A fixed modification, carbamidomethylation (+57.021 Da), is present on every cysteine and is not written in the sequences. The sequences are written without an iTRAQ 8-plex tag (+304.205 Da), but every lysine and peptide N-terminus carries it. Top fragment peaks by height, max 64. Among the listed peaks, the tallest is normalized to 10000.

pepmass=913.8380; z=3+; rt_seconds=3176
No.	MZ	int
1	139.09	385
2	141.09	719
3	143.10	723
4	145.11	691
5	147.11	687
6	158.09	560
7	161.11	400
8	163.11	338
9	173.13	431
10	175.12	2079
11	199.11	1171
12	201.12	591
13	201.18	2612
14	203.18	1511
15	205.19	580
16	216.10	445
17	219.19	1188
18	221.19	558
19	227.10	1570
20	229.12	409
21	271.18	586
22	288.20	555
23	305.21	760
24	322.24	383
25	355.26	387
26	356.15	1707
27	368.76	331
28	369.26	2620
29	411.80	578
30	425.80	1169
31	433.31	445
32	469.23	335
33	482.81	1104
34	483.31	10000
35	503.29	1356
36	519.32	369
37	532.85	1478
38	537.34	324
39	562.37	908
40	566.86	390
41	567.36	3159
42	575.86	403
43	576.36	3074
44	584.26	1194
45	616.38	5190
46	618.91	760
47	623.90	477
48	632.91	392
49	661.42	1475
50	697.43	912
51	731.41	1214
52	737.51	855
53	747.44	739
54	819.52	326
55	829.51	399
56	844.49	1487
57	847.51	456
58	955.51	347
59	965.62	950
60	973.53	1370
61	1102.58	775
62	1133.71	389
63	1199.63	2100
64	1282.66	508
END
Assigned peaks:
175.12: y1+ +R
288.20: y2+ +L
503.29: y4+ +SQ
616.38: y5+ +I
731.41: y6+ +D
844.49: y7+ +L
973.53: y8+ +E
1102.58: y9+ +E
1199.63: y10+ +P
737.51: b1+ +K
369.26: b1++
425.80: b2++ +L
965.62: b3+ +D
483.31: b3++
532.85: b4++ +V
576.36: b5++ +S
632.91: b6++ +I
697.43: b7++ +E
158.09: y1-NH3+
271.18: y2-NH3+
955.51: y8-H2O+
1282.66: y11-CH4SO+
1133.71: b5-H2O+
567.36: b5-H2O++
623.90: b6-H2O++
173.13: int(SI-CO)
199.11: int(PE-CO)
201.12: int(SI)
216.10: int(SQ)
227.10: int(PE)
229.12: int(LD)
356.15: int(PEE)
469.23: int(PEEL)
584.26: int(PEELD)
305.21: whole tag
Best candidate: KLDVSIEM[+15.9949]PEELDISQLR
Certainty: 99%
Chemical formula: C105[13C]14H203N29[15N]2O39S | Error: -2.3 ppm | Matched intensity: 72% | Bond coverage: 16 of 17 | Order taken from the database: S15-Q16

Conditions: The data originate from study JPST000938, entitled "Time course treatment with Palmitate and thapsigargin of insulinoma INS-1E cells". The sample comes from Rattus rattus. Conditions of this sample: material: INS-1E insulinoma cells; strain: INS-1E. Proteins were cut into peptides with trypsin. Measured on LTQ Orbitrap Velos (HCD).